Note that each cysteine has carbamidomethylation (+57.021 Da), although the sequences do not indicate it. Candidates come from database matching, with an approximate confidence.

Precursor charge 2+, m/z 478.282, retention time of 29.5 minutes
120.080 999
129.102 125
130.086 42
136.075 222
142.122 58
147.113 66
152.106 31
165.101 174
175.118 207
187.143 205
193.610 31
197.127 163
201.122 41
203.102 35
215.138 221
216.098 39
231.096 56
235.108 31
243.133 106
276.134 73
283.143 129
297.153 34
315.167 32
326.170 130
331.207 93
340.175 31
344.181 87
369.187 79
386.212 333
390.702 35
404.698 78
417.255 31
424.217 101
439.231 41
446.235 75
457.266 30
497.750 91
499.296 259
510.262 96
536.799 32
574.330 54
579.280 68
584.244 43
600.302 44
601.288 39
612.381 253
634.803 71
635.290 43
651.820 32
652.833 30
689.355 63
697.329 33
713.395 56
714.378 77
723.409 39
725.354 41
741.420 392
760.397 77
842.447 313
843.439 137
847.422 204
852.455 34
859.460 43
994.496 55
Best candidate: LTEILPNR - 80%; or LTELLPNR - 20%
Leucine and isoleucine cannot be told apart here.
Fragment annotation for the first candidate: y1 at 175.118 | y3 at 386.212 | y4 at 499.296 | y5 at 612.381 | y6 at 741.420 | b2 at 215.138 | b3 at 344.181 | b4 at 457.266 | y3-NH3 at 369.187 | y6-H2O at 723.409 | b2-H2O at 197.127 | b3-H2O at 326.170 | a2 at 187.143

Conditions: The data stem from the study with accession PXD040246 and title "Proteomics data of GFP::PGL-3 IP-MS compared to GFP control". Organism of origin: Caenorhabditis elegans. Enzyme used for proteolysis: trypsin. Precursors were fragmented using HCD; instrument: Orbitrap Exploris 480.